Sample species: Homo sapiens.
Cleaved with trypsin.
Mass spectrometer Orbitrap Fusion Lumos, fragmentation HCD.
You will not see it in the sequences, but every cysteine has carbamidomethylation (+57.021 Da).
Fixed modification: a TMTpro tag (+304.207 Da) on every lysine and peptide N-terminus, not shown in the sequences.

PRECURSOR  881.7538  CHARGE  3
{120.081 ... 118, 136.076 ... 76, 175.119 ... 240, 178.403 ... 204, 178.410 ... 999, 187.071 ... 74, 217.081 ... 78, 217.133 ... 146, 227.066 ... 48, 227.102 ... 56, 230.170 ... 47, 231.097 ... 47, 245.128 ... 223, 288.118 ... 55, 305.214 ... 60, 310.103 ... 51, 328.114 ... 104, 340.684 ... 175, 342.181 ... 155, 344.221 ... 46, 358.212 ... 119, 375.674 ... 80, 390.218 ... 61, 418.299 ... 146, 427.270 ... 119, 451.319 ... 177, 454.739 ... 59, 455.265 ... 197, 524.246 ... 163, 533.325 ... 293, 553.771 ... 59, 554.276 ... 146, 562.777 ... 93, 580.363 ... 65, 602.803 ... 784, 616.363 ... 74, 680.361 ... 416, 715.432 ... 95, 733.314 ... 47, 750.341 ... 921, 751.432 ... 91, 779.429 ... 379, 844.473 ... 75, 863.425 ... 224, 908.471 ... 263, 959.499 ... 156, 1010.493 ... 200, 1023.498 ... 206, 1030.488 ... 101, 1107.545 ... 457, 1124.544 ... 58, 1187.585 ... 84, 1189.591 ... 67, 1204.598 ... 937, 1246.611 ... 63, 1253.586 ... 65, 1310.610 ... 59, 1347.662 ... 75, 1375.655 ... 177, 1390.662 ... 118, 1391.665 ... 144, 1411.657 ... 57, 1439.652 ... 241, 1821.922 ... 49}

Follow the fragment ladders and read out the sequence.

The neutral mass is 2642.240 Da for the 3+ precursor at m/z 881.7538.

y series, read from the C-terminus, beginning at water plus a proton (19.018):
y1 175.119: +156.101 = R
y ion 524.246: +349.127 = tentatively W + Y, order unknown
y ion 750.341: +226.095 = tentatively E + P, order unknown
y ion 863.425: +113.084 = L/I
y ion 1010.493: +147.068 = F
y ion 1107.545: +97.052 = P
y ion 1204.598: +97.053 = P
y ion 1390.662: +186.064 = tentatively W, or A + D, or E + G, order unknown
Final y -> MH+: 1252.58 = a stretch that the mass alone does not identify

b series, reading in from the N-terminus, initial value a proton (1.007):
b1 418.299: +417.292 = L/I with the terminal +304.21
b2 533.325: +115.026 = D
b3 680.361: +147.036 = M(+15.99)
b4 779.429: +99.068 = V
b5 908.471: +129.042 = E
b6 1023.498: +115.027 = D
b7 1124.544: +101.046 = T
b8 1253.586: +129.042 = E
b9 1310.610: +57.024 = G
b10 1439.652: +129.042 = E

So far the sequence reads LDM(+15.99)VEDTEGEPPFL{226.095}{349.127}R, with masses in place of the unread parts. L = Leu or Ile.

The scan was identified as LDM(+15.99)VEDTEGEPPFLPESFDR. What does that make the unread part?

Gap 226.095 -> PE (226.095)
Gap 349.127 -> SFD (349.127)
Its calculated mass is 2642.238 Da, and the precursor gives 2642.240.

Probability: 99%
Marked peaks:
- 175.119: y1
- 524.246: y4
- 750.341: y6
- 375.674: y6++
- 863.425: y7
- 1010.493: y8
- 1107.545: y9
- 554.276: y9++
- 1204.598: y10
- 602.803: y10++
- 1390.662: y12
- 418.299: b1
- 533.325: b2
- 680.361: b3
- 779.429: b4
- 908.471: b5
- 1023.498: b6
- 1124.544: b7
- 1253.586: b8
- 1310.610: b9
- 1439.652: b10
- 733.314: y6-NH3
- 616.363: b3-CH4SO
- 715.432: b4-CH4SO
- 844.473: b5-CH4SO
- 959.499: b6-CH4SO
- 1189.591: b8-CH4SO
- 1246.611: b9-CH4SO
- 1375.655: b10-CH4SO
- 751.432: a4
- 1411.657: a10
- 187.071: int. EG
- 217.081: int. DT
- 217.133: int. PF-CO
- 227.102: int. EP
- 231.097: int. TE
- 245.128: int. PF
- 288.118: int. TEG
- 342.181: int. PPF
- 358.212: int. PFL
- 455.265: int. PPFL
- 120.081: immonium F
- 305.214: intact tag
- 1391.665: y12 M+1